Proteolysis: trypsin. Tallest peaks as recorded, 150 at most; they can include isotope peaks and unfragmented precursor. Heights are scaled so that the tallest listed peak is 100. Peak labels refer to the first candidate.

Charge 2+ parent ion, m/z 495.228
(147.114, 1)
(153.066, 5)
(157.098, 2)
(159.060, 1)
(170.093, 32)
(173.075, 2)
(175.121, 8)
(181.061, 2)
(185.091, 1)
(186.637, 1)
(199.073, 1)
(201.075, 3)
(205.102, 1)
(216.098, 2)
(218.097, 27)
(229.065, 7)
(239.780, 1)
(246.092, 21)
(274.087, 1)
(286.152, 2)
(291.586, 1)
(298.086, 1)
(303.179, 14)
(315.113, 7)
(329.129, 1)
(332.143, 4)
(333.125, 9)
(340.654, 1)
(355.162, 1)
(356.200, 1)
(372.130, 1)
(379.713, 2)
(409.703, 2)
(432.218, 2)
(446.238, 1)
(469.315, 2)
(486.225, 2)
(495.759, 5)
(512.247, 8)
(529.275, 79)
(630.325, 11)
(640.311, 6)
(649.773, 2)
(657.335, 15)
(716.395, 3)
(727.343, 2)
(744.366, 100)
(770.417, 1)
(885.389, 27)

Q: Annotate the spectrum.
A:
- y1, 175.121
- int. SQ, 216.098
- a2, 218.097
- b2-NH3, 229.065
- b2, 246.092
- y2-NH3, 286.152
- y2, 303.179
- b3-H2O, 315.113
- b3, 333.125
- int. QPE, 355.162
- y3, 432.218
- parent-H2O²⁺, 486.225
- y4-NH3, 512.247
- y4, 529.275
- y5-NH3, 640.311
- y5, 657.335
- y6-NH3, 727.343
- y6, 744.366

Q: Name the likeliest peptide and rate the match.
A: NMSQPEQR
Reliability: secure, 99%

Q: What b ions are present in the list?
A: b2 and b3.